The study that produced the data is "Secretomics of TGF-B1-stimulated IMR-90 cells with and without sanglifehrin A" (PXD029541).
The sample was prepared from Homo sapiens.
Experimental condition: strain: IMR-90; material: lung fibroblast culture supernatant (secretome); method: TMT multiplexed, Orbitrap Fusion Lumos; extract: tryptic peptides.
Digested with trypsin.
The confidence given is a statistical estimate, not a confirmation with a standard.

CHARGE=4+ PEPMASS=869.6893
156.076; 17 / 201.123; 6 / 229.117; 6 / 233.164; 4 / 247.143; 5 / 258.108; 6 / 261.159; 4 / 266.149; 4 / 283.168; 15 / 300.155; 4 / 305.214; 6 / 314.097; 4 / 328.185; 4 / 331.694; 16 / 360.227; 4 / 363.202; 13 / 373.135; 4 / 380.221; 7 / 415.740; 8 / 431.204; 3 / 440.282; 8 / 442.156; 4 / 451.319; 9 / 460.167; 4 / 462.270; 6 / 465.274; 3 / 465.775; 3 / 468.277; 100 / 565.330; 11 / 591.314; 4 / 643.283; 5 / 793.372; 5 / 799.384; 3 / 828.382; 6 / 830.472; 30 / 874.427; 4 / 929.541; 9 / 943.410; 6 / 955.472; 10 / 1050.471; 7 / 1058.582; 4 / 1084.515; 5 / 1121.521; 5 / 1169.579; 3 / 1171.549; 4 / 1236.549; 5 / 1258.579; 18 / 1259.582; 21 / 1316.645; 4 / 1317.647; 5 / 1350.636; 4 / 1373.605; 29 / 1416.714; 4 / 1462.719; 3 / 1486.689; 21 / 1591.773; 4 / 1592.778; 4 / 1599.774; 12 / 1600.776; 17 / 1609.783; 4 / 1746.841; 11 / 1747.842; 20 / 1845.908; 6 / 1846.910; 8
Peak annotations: 156.076 -> y1 | 431.204 -> y4 | 643.283 -> y6 | 799.384 -> y7 | 300.155 -> y8^3 | 955.472 -> y9 | 1084.515 -> y10 | 1171.549 -> y11 | 1258.579 -> y12 | 1373.605 -> y13 | 1486.689 -> y14 | 1599.774 -> y15 | 1746.841 -> y16 | 1845.908 -> y17 | 468.277 -> b1 | 565.330 -> b2 | 830.472 -> b5 | 929.541 -> b6 | 1058.582 -> b7 | 1350.636 -> y26-17^2 | 440.282 -> a1 | 201.123 -> internal VE-28 | 229.117 -> internal VE | 233.164 -> internal FL-28 | 247.143 -> internal VF | 258.108 -> internal DAA | 261.159 -> internal FL | 266.149 -> internal PPA | 328.185 -> internal DIV | 360.227 -> internal IVF | 363.202 -> internal PPPA | 373.135 -> internal DAAD | 462.270 -> internal PPPAV | 591.314 -> internal PPPAVE | 305.214 -> tag ion | 1259.582 -> y12 isotope | 1600.776 -> y15 isotope | 1747.842 -> y16 isotope | 1846.910 -> y17 isotope
Interpretation: [+304.2071]-YPPPAVESDAADIVFLIDSSEGVRPDGFAH
Confidence in the match: 99%
Formula: C151[13C]7H236N36[15N]2O50 | Monoisotopic mass: 3474.7268 Da | Error: +0.4 ppm | Explained intensity: 76% | Cleavages seen: 19 of 29 | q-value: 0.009 | Protein: Collagen alpha-3(VI) chain (COL6A3, P12111) | Location: 1425-1454 | Organism: Homo sapiens | Neutral mass: 3474.728 Da | Termini: one end was not made by the enzyme | Order not fixed by the main ion series: P3-A5, S8-I13, P25-D26, G27-A29